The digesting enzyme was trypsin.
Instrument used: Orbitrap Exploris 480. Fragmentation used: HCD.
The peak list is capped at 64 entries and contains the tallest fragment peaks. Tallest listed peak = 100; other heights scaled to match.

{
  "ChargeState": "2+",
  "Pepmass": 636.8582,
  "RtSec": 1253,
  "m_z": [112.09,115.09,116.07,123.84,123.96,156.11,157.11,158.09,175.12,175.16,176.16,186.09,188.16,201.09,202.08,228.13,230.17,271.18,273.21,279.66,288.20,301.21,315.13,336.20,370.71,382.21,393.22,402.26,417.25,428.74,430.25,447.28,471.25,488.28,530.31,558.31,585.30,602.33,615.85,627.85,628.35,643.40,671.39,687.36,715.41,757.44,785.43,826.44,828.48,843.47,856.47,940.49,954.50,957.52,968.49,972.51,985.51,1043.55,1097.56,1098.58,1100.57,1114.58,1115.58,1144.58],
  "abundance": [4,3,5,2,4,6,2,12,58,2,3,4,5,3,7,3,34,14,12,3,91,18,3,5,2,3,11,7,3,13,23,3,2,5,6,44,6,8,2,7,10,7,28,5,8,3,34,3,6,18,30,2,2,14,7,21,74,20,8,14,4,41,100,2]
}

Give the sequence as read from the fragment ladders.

In neutral form, the 2+ precursor at m/z 636.8582 has a mass of 1271.702 Da.

From the C-terminus, the y series, with water plus one proton (19.018) as its origin:
y1 175.12: +156.10 = R
y2 288.20: +113.08 = L/I
y3 417.25: +129.05 = E
y4 488.28: +71.03 = A
y5 602.33: +114.05 = N
y6 715.41: +113.08 = L/I
y7 843.47: +128.06 = Q
y8 972.51: +129.04 = E
Spacing between the final y ion and MH+: 300.20 = A with the terminal +229.16

Starting from a proton (1.007), the b series reads from the N-terminus:
b1 301.21: +300.20 = A with the terminal +229.16
b2 430.25: +129.04 = E
b3 558.31: +128.06 = Q
b4 671.39: +113.08 = L/I
b5 785.43: +114.04 = N
b6 856.47: +71.04 = A
b7 985.51: +129.04 = E
From the last b ion to the whole peptide (MH+, less water): 269.19 = perhaps L/I + R (order unknown)

Peptide match (+229.16)-AEQINAEIR; calc. mass 1271.704 Da. The mass differences alone cannot distinguish L from I.

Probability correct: 99%
Fragment annotation:
175.12  y1
288.20  y2
417.25  y3
488.28  y4
602.33  y5
715.41  y6
843.47  y7
972.51  y8
301.21  b1
430.25  b2
558.31  b3
671.39  b4
785.43  b5
856.47  b6
985.51  b7
157.11  y1-H2O
158.09  y1-NH3
271.18  y2-NH3
471.25  y4-NH3
585.30  y5-NH3
826.44  y7-NH3
954.50  y8-H2O
968.49  b7-NH3
273.21  a1
402.26  a2
530.31  a3
643.40  a4
757.44  a5
828.48  a6
957.52  a7
627.85  precursor-H2O++
628.35  precursor-NH3++
186.09  int(NA)
201.09  int(AE)
228.13  int(IN)
315.13  int(NAE)
112.09  immonium R-NH3
230.17  cleaved tag